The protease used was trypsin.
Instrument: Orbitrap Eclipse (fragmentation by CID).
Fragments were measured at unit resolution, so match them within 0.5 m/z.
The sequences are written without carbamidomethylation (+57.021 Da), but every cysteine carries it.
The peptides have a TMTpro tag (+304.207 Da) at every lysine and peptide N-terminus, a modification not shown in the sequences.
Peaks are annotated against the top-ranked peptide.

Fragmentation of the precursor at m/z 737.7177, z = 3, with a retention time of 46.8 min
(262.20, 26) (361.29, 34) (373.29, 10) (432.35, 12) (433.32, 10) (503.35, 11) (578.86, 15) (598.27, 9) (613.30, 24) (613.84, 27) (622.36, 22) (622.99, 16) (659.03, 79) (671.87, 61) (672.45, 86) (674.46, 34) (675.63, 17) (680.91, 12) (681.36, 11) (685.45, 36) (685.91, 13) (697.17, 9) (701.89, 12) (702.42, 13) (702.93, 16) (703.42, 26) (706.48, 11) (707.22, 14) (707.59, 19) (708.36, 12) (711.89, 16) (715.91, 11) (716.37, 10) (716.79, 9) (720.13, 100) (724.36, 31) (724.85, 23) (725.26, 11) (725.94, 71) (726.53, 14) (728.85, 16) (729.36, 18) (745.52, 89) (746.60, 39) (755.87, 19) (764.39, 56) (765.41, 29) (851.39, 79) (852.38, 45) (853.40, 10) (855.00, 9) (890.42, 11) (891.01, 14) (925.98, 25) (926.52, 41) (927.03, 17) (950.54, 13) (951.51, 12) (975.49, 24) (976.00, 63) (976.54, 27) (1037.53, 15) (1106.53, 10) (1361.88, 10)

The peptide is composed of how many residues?
It contains 20 residues.

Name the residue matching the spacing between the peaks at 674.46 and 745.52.
The gap comes to 71.06. The residue that fits is alanine (A), residue mass 71.04.

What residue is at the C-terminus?
That is arginine (R).

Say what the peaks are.
y2 = 262.20, y3 = 361.29, y4 = 432.35, y5 = 503.35, y8 = 764.39, y9 = 851.39, y10 = 950.54, y11 = 1037.53, y13++ = 613.30, y15++ = 685.45, b3 = 674.46, b4 = 745.52, b11++ = 680.91, b12++ = 724.36, b15++ = 855.00, b17++ = 925.98, b18++ = 976.00, b10-H2O++ = 622.36, b11-H2O++ = 671.87, b16++ or y19++ = 890.42, b3 M+1 = 675.63, b4 M+1 = 746.60, y8 M+1 = 765.41, y9 M+1 = 852.38

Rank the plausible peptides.
QQIAPSGSTSVSGGM[Oxidation]AAVSR
Certainty: 99%
Could also be: none